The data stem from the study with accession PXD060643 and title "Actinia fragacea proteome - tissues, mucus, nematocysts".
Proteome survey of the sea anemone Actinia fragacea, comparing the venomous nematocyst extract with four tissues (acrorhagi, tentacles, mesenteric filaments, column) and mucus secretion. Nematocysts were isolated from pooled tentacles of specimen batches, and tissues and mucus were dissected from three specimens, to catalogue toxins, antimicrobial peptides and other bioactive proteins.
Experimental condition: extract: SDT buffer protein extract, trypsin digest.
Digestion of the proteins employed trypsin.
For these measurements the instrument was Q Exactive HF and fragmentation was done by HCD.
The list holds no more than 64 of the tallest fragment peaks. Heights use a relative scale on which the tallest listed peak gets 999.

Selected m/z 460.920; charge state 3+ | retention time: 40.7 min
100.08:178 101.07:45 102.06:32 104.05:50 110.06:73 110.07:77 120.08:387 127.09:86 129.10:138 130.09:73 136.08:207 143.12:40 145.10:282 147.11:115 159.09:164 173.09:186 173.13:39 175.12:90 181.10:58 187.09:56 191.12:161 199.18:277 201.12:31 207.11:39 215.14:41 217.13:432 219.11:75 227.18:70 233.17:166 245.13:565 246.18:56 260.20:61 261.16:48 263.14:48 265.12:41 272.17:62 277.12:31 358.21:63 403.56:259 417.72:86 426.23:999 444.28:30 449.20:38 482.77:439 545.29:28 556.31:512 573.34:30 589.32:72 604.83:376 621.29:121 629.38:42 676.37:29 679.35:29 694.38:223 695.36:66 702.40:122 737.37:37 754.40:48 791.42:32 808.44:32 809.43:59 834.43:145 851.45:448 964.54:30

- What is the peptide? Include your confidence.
  ATPFIPYYRPR, probability 99%

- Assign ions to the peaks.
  [(175.12, "y1"), (272.17, "y2"), (754.40, "y5"), (851.45, "y6"), (426.23, "y6++"), (964.54, "y7"), (482.77, "y7++"), (556.31, "y8++"), (604.83, "y9++"), (403.56, "y9+++"), (173.09, "b2"), (737.37, "y5-NH3"), (834.43, "y6-NH3"), (417.72, "y6-NH3++"), (145.10, "a2"), (217.13, "internal PF-CO"), (233.17, "internal FI-CO"), (245.13, "internal PF"), (261.16, "internal FI"), (358.21, "internal PFI"), (120.08, "imm. F"), (136.08, "imm. Y")]